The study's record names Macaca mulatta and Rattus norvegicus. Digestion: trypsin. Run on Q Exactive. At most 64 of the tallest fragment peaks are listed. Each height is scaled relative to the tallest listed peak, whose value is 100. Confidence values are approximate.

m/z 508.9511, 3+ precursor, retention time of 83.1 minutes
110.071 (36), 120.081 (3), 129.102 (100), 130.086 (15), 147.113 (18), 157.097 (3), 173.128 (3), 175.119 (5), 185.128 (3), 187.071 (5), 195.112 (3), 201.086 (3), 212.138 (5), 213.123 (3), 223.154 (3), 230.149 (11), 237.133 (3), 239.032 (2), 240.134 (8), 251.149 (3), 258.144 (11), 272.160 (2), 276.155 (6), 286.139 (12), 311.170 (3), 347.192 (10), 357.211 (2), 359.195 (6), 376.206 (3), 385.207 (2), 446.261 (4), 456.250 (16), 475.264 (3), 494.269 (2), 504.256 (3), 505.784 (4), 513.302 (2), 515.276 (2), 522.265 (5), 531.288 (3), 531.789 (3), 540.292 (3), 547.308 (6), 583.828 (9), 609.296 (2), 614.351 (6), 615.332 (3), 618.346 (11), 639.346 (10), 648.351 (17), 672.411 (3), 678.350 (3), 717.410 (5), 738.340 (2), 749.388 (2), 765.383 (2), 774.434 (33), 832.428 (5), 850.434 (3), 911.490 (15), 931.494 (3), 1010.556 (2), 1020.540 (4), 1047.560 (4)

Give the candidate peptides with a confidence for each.
TKEGVVHGVATVAEK
Certainty: secure, 99%

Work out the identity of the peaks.
110.071: immonium H | 129.102: y1-18 | 130.086: y1-17 | 147.113: y1 | 157.097: int(GV) | 187.071: int(EG) | 201.086: int(AE) | 212.138: b2-18 | 213.123: b2-17 | 230.149: b2 | 237.133: int(VH) | 258.144: b5(2+) | 272.160: int(VAT) | 276.155: y2 | 286.139: int(EGV) | 347.192: y3 | 359.195: b3 | 376.206: b7(2+) | 385.207: int(EGVV) | 446.261: y4 | 456.250: y9(2+) | 475.264: y14(3+) | 505.784: y10(2+) | 515.276: b5 | 531.288: b11-18(2+) | 531.789: b11-17(2+) | 540.292: b11(2+) | 547.308: y5 | 583.828: y12(2+) | 614.351: b6 | 618.346: y6 | 639.346: y13-18(2+) | 648.351: y13(2+) | 717.410: y7 | 774.434: y8 | 911.490: y9 | 1010.556: y10